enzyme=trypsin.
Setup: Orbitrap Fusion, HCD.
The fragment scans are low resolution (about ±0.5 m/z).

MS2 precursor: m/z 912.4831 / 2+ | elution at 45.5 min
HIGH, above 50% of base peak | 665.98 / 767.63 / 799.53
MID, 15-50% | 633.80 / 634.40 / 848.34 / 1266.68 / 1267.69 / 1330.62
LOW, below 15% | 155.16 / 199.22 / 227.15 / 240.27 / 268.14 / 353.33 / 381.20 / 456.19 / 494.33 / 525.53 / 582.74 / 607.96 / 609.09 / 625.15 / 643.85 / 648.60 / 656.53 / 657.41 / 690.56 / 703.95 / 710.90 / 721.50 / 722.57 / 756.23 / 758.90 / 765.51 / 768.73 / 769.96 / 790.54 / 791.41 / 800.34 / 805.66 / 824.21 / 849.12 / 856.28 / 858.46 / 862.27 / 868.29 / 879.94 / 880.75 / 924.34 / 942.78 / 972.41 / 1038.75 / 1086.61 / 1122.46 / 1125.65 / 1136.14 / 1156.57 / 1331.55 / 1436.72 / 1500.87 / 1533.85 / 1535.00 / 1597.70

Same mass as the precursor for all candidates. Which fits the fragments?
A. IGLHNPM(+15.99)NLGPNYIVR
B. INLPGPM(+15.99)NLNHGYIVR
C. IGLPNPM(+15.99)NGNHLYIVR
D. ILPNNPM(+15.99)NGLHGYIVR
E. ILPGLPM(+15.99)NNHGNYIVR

Result: E, ILPGLPM(+15.99)NNHGNYIVR. Count the b and y ions that match: 1 for A, 3 for B, 4 for C, 6 for D and 14 for E.

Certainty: 99%
Fragment matches:
* 199.22 = a2
* 227.15 = b2
* 353.33 = a4
* 381.20 = b4
* 494.33 = b5
* 665.98 = y11(2+)
* 721.50 = y6
* 799.53 = y14(2+)
* 856.28 = y15(2+)
* 858.46 = y7
* 972.41 = y8
* 1086.61 = y9
* 1330.62 = y11
* 1331.55 = y11 isotope
* 1500.87 = y13
* 1533.85 = b14-NH3
* 1535.00 = b14-NH3 isotope
* 1597.70 = y14